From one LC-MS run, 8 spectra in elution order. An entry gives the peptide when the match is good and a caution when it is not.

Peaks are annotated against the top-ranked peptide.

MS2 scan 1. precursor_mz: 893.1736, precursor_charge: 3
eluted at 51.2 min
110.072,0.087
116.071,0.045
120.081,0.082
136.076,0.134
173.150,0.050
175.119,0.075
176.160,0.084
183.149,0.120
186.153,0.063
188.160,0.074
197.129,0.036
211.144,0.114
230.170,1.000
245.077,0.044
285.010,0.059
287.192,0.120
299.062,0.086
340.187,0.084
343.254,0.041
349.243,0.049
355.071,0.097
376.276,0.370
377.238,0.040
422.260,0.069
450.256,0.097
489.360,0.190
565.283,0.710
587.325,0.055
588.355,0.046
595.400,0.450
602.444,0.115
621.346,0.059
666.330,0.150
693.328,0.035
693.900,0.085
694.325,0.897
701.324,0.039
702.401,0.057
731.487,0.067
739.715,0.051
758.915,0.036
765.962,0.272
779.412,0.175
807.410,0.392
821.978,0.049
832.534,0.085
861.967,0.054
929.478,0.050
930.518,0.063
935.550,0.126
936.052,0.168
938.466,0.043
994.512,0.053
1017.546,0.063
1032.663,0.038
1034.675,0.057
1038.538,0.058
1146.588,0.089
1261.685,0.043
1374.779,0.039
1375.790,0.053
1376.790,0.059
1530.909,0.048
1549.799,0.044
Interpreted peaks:
376.276  y1
489.360  y2
602.444  y3
731.487  y4
832.534  y5
595.400  y6(2+)
936.052  y12(2+)
287.192  b1
450.256  b2
565.283  b3
694.325  b4
807.410  b5
1017.546  b7
1146.588  b8
1038.538  b14(2+)
821.978  y10-H2O(2+)
422.260  a2
666.330  a4
779.412  a5
183.149  IP-CO internal
211.144  IP internal
245.077  DE internal
340.187  EIP internal
588.355  K[+229.1629]TE internal
136.076  Imm-Y
230.170  whole tag
Best hit: [+229.1629]-GYDEIPLEP[+15.9949]NDK[+229.1629]TEILK[+229.1629]
Conf.: 70%

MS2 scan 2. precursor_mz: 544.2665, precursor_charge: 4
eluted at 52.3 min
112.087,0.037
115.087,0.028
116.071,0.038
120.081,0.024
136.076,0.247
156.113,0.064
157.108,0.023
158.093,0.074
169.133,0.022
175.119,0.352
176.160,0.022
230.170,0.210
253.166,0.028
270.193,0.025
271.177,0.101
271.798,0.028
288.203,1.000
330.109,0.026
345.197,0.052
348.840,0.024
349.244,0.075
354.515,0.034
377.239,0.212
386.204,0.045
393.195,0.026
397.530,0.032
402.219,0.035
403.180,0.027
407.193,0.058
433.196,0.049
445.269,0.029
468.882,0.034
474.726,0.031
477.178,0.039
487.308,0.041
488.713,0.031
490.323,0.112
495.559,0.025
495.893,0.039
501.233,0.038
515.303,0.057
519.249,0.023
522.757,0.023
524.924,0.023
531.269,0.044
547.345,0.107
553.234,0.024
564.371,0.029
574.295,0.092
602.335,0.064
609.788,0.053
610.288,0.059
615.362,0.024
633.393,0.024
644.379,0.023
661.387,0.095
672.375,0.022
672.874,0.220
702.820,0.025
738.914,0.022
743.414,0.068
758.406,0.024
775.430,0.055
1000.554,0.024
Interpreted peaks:
175.119  y1
288.203  y2
574.295  y5
377.239  b1
490.323  b2
547.345  b3
661.387  b4
775.430  b5
157.108  y1-H2O
158.093  y1-NH3
270.193  y2-H2O
271.177  y2-NH3
386.204  y3-NH3
553.234  y10-H2O(2+)
758.406  b5-NH3
349.244  a1
633.393  a4
112.087  Imm-R-NH3
120.081  Imm-F
136.076  Imm-Y
230.170  whole tag
Best hit: [+229.1629]-FLGNNYLEEGPVGNDIR, carrying a calcium ion in place of two protons (+37.947 Da) at an undetermined site
Conf.: 90%

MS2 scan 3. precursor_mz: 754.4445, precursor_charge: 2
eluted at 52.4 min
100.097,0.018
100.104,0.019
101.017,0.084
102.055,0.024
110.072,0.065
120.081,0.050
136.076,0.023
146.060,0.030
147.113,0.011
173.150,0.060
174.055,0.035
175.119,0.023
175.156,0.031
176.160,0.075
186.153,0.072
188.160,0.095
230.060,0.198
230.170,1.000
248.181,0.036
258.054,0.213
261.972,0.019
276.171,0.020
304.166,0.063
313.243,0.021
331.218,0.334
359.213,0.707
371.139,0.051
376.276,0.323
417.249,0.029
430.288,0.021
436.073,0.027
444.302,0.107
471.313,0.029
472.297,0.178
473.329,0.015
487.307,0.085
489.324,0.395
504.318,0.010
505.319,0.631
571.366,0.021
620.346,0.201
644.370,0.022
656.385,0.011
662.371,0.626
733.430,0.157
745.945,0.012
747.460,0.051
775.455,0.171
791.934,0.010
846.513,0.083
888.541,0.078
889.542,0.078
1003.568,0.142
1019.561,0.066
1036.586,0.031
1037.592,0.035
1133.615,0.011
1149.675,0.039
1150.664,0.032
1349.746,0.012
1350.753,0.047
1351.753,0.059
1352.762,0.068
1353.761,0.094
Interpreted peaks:
376.276  y1
505.319  y2
620.346  y3
733.430  y4
846.513  y5
1036.586  y6
1149.675  y7
359.213  b1
472.297  b2
662.371  b3
775.455  b4
888.541  b5
1003.568  b6
487.307  y2-H2O
1019.561  y6-NH3
331.218  a1
444.302  a2
747.460  a4
276.171  LW[+3.9949]-CO internal
304.166  LW[+3.9949] internal
417.249  LW[+3.9949]I internal
102.055  Imm-E
230.170  whole tag
889.542  b5 M+1
1037.592  y6 M+1
Best hit: [+229.1629]-ELW[+3.9949]IIDEK[+229.1629]
Conf.: 90%

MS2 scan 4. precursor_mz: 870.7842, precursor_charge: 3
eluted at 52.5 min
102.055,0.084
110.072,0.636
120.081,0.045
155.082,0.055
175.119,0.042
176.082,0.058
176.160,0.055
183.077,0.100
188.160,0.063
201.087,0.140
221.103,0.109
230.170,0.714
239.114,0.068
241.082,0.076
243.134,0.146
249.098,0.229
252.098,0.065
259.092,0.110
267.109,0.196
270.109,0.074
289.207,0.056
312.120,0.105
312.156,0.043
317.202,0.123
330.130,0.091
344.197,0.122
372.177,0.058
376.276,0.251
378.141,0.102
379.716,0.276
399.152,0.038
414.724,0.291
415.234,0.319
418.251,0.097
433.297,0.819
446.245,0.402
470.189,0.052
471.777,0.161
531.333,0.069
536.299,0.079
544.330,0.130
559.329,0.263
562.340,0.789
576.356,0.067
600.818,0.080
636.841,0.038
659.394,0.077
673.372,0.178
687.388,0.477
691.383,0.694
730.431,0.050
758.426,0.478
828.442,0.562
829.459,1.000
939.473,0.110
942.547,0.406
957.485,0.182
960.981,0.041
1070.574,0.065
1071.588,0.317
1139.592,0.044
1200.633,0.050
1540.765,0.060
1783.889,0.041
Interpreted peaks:
376.276  y1
433.297  y2
562.340  y3
691.383  y4
828.442  y5
414.724  y5(2+)
957.485  y6
1070.574  y7
1139.592  y8
317.202  b1
446.245  b2
559.329  b3
687.388  b4
758.426  b5
829.459  b6
942.547  b7
1071.588  b8
1200.633  b9
1540.765  b13
544.330  y3-H2O
673.372  y4-H2O
939.473  y6-H2O
289.207  a1
418.251  a2
531.333  a3
659.394  a4
730.431  a5
183.077  EA-H2O internal
201.087  EA internal
239.114  EH-CO internal
241.082  EE-H2O internal
243.134  EL internal
249.098  EH-H2O internal
252.098  EAS[-18.0106]-H2O internal
259.092  EE internal
267.109  EH internal
270.109  EAS[-18.0106] internal
312.120  EEA-H2O internal
312.156  S[-18.0106]LE internal
330.130  EEA internal
372.177  LEE internal
102.055  Imm-E
110.072  Imm-H
230.170  whole tag
Best hit: [+229.1629]-SELQAALEEAEAS[-18.0106]LEHEEGK[+229.1629]
Conf.: 80%
Lower-ranked matches: [+229.1629]-SELQAALEEAE[-18.0106]ASLEHEEGK[+229.1629] (confidence 10%)
The site of the modification is ambiguous.

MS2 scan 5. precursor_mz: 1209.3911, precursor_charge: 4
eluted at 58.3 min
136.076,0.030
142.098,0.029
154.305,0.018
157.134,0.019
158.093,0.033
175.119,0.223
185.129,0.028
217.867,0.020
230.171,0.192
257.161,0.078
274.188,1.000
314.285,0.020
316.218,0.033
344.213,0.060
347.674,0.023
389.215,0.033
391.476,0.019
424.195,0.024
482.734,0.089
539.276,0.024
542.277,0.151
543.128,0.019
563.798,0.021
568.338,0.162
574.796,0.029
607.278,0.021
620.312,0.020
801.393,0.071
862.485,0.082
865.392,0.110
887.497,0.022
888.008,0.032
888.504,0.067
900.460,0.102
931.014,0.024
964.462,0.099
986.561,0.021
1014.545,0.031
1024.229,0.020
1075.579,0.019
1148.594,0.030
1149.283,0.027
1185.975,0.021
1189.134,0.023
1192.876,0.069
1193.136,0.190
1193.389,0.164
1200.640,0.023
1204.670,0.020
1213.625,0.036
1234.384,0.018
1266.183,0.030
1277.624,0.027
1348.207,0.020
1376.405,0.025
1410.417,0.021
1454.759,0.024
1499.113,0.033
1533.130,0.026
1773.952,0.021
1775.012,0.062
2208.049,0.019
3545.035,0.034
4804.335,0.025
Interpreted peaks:
175.119  y1
274.188  y2
389.215  y3
568.338  y7(2+)
887.497  y13(2+)
931.014  y14(2+)
344.213  b1
865.392  b6
964.462  b7
1277.624  b10
158.093  y1-NH3
257.161  y2-NH3
542.277  b3-CH4SO
801.393  b6-CH4SO
900.460  b7-CH4SO
1213.625  b10-CH4SO
316.218  a1
157.134  LA-CO internal
185.129  LA internal
136.076  Imm-Y
230.171  whole tag
Best hit: [+229.1629]-NM[+15.9949]DTSAVLAEIPAGPGREPVQTLYSQSPALELDK[+229.1629]FLEDVR with an M+3 precursor
Conf.: 90%

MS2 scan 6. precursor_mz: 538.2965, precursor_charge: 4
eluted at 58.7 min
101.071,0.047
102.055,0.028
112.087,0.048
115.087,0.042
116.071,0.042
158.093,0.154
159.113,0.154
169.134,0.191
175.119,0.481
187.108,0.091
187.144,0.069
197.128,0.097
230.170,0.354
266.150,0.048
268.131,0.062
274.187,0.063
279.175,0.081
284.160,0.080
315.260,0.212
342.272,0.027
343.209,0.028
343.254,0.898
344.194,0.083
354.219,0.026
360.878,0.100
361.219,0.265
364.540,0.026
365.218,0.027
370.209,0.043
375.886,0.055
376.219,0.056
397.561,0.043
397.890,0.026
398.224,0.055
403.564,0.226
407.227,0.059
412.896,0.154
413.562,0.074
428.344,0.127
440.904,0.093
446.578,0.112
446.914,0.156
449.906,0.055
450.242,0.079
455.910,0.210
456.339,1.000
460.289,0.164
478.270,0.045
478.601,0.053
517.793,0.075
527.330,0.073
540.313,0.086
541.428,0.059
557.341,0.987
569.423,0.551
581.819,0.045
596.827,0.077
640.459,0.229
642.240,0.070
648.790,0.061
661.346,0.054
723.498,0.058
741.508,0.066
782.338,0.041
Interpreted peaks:
175.119  y1
274.187  y2
361.219  y3
460.289  y4
557.341  y5
279.175  y5(2+)
648.790  y11(2+)
343.254  b1
456.339  b2
569.423  b3
640.459  b4
741.508  b5
158.093  y1-NH3
343.209  y3-H2O
344.194  y3-NH3
540.313  y5-NH3
723.498  b5-H2O
315.260  a1
428.344  a2
541.428  a3
159.113  VS-CO internal
169.134  PV-CO internal
187.108  VS internal
197.128  PV internal
266.150  PVS-H2O internal
284.160  PVS internal
101.071  Imm-Q
102.055  Imm-E
112.087  Imm-R-NH3
230.170  whole tag
Best hit: [+229.1629]-LLLATISEQELDPVSVR and a calcium ion in place of two protons (+37.947 Da), position not fixed by the fragments
Conf.: 90%

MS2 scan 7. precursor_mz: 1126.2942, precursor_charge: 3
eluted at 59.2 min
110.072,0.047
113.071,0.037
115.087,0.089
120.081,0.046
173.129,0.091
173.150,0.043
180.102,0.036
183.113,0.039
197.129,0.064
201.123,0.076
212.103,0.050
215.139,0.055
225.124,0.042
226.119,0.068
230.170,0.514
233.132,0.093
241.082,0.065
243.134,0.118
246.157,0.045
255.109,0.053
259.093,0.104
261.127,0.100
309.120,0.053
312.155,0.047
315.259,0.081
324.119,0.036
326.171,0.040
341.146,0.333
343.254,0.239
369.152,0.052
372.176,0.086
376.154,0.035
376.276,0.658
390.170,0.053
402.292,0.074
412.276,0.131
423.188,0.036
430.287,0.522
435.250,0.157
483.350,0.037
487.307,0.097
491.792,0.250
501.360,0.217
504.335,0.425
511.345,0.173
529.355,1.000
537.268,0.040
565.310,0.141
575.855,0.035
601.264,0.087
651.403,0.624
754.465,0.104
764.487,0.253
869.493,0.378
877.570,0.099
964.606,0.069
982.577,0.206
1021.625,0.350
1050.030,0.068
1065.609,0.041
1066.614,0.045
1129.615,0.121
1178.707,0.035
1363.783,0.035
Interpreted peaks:
376.276  y1
504.335  y2
651.403  y3
764.487  y4
877.570  y5
964.606  y6
1021.625  y7
343.254  b1
430.287  b2
529.355  b3
754.465  b5
869.493  b6
982.577  b7
1129.615  b8
487.307  y2-NH3
412.276  b2-H2O
511.345  b3-H2O
1065.609  b8-CH4SO
1178.707  b9-CH4SO
315.259  a1
402.292  a2
501.360  a3
173.129  LS-CO internal
183.113  LS-H2O internal
197.129  VP internal
201.123  LS internal
215.139  IE-CO internal
225.124  IE-H2O internal
226.119  PQ internal
233.132  LM[+15.9949]-CO internal
241.082  EE-H2O internal
243.134  IE internal
259.093  EE internal
261.127  LM[+15.9949] internal
341.146  PQD internal
372.176  IEE internal
376.154  DLM[+15.9949] internal
390.170  M[+15.9949]IE internal
601.264  PQDLM[+15.9949] internal
120.081  Imm-F
230.170  whole tag
1066.614  b8-CH4SO M+1
Best hit: [+229.1629]-LSVPQDLM[+15.9949]IEELSLRN[+0.9840]NRGSLLFQK[+229.1629] with an M+1 precursor
Conf.: 50%
Lower-ranked matches: [+229.1629]-LSVPQDLM[+15.9949]IEELSLRNN[+0.9840]RGSLLFQK[+229.1629] with an M+1 precursor (confidence 35%); [+229.1629]-LSVPQDLM[+15.9949]IEELSLRNNRGSLLFQK[+229.1629] with an M+2 precursor (confidence 5%)
Deamidation and a 13C precursor both add about 1 Da.

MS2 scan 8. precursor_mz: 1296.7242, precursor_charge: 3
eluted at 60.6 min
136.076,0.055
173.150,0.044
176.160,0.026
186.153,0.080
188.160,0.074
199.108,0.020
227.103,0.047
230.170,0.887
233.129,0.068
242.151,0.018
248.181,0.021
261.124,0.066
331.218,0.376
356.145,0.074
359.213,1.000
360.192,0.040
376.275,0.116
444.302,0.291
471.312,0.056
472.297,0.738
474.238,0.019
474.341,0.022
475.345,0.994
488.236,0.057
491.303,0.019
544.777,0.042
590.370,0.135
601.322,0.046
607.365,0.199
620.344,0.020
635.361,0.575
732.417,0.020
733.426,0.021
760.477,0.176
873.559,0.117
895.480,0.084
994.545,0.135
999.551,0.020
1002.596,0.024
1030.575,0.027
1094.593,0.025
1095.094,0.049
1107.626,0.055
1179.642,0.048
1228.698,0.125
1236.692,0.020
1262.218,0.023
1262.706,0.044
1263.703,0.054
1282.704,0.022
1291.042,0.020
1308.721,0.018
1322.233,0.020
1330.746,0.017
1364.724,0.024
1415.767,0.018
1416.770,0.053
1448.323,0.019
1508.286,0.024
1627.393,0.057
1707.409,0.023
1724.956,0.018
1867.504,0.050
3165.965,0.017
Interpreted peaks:
475.345  y2
590.370  y3
760.477  y5
873.559  y6
1002.596  y7
1228.698  y9
1416.770  y11
1262.706  y21(2+)
1627.393  y27(2+)
359.213  b1
472.297  b2
635.361  b3
732.417  b4
895.480  b5
994.545  b6
1107.626  b7
1364.724  b9
1030.575  b15(2+)
1095.094  b16(2+)
1236.692  b19(2+)
1330.746  b21(2+)
1508.286  b24(2+)
1707.409  b28(2+)
1322.233  b21-NH3(2+)
331.218  a1
444.302  a2
607.365  a3
1291.042  precursor-NH3(3+)
199.108  PT internal
227.103  PE internal
233.129  YP-CO internal
242.151  IQ internal
261.124  YP internal
356.145  PEE internal
360.192  PYV internal
136.076  Imm-Y
230.170  whole tag
Best hit: [+229.1629]-EIYPYVIQELRPTLN[+0.9840]ELGISTPEELGLDK[+229.1629]V
Conf.: 70%
Lower-ranked matches: [+229.1629]-EIYPYVIQELRPTLNELGISTPEELGLDK[+229.1629]V with an M+1 precursor (confidence 5%)
Deamidation and a 13C precursor both add about 1 Da.

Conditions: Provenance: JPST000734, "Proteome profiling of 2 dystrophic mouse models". The sample is from Mus musculus. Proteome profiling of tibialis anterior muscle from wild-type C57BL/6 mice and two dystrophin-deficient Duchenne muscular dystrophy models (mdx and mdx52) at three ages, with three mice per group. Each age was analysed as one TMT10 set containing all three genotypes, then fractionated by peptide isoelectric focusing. Recorded for this sample: strain: C57BL/6 background; material: tibialis anterior muscle; health: mixed: healthy and Duchenne muscular dystrophy models; time: 80 weeks of age; multiplexed genotypes: wild type, mdx, mdx52 (3 mice each); fraction: IEF fraction 29. Protein cleavage by trypsin. The peptide ions were fragmented by HCD; the mass spectrometer was Q Exactive.